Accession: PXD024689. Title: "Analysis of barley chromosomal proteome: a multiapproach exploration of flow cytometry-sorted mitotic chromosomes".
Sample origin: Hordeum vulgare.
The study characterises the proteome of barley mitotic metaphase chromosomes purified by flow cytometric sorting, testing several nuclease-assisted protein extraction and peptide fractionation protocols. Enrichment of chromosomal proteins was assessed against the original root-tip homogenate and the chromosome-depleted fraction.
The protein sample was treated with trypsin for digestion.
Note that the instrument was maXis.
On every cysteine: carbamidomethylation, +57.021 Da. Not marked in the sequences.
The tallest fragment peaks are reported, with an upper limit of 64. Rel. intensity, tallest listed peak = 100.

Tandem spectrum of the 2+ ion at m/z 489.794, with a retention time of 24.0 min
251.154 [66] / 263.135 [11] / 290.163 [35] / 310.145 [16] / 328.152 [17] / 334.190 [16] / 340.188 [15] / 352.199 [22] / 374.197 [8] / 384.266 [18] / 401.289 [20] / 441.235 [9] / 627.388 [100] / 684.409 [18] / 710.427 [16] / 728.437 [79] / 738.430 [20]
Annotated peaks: y5 627.388; y6 728.437; b2 251.154; b3 352.199; y3 401.289; y3-NH3 384.266; int(TPE) 328.152; b3-H2O 334.190; int(TPE-H2O) 310.145; y6-H2O 710.427; int(PEL) 340.188; int(TPEL) 441.235
Interpretation: IHTPELLR
Confidence in the match: fairly high, 90%
Modified residues: none | Monoisotopic mass: 977.5658 Da | Matched intensity: 81% | Bond coverage: 3 of 7 | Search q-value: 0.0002 | Protein: aspartate--tRNA ligase (LOC123451957, F2DVI5) | Residues: 475-482 | Organism: Hordeum vulgare | Observed mass: 977.573 Da | Residues whose order the peaks leave open: I1-H2, P4-E5, L6-R8